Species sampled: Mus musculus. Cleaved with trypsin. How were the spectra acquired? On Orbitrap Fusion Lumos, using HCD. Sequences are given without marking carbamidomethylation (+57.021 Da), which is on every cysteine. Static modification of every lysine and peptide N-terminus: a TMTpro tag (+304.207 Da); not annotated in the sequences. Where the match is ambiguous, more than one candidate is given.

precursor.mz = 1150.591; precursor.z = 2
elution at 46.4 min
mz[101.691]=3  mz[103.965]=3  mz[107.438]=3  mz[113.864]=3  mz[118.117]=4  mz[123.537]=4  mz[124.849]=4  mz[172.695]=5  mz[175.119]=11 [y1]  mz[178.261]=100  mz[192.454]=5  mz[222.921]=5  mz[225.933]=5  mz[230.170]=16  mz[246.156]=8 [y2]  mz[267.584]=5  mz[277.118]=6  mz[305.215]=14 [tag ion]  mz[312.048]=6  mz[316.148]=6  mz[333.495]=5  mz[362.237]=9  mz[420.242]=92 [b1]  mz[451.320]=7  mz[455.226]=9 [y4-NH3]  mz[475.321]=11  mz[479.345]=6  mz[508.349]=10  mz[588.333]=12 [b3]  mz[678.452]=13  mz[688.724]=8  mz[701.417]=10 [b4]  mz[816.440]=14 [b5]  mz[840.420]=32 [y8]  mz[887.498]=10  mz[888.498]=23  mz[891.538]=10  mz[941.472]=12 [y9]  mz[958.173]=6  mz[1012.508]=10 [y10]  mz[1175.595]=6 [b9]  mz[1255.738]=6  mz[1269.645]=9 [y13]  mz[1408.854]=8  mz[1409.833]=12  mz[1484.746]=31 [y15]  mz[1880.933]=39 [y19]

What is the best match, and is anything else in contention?
DPALDTNGSLATPSPSPEAR
Confidence: secure

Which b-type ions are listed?
b1, b3, b4, b5 and b9.